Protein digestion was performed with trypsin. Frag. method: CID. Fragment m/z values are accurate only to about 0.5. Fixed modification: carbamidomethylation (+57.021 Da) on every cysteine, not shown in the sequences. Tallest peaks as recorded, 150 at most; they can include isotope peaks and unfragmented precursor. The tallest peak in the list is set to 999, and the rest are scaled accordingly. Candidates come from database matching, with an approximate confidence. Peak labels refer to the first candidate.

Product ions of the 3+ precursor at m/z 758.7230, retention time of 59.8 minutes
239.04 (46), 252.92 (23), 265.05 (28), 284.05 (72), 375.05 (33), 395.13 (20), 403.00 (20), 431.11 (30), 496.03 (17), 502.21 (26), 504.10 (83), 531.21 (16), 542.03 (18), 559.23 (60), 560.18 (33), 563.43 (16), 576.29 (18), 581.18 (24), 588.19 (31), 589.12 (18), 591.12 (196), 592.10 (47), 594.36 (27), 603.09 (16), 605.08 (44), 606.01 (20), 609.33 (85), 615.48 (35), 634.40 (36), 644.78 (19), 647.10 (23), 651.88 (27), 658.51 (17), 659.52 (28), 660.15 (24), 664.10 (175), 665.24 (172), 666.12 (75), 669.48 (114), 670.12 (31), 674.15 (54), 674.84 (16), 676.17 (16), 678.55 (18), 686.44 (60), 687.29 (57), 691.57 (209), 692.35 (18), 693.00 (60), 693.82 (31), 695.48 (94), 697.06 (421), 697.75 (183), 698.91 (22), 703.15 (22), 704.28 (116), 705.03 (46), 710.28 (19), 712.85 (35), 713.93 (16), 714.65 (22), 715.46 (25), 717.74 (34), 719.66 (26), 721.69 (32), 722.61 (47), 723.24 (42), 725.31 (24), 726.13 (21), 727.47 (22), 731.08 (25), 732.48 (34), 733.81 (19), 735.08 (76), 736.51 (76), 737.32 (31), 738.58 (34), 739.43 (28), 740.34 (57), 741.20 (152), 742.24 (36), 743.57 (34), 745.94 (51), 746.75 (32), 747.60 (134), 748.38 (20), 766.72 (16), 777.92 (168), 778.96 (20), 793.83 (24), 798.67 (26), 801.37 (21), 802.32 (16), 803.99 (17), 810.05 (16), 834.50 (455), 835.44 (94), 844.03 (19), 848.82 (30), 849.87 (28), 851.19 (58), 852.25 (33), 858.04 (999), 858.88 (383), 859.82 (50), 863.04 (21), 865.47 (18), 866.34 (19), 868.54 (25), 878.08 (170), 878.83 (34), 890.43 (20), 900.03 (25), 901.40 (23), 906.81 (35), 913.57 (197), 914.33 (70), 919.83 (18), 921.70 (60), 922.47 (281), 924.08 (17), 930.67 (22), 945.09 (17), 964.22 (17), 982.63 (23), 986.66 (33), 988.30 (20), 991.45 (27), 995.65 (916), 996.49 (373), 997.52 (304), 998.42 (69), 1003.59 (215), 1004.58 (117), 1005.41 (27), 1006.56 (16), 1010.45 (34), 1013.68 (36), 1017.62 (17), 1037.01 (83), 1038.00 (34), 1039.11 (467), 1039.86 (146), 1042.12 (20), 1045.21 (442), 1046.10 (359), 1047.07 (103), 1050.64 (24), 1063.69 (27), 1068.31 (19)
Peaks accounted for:
y14^2+ 858.04
y16^2+ 995.65
b15-18^2+ 834.50
y17^2+ 1045.21
y17^3+ 697.06
y16^3+ 664.10
b5 559.23
Possible sequences: {"ALVFQPVTELKDQTDFEHR with an M+1 precursor": 0.30, "another sequence or form": 0.70}
Neutral mass: 2273.147 Da (M+1 peak)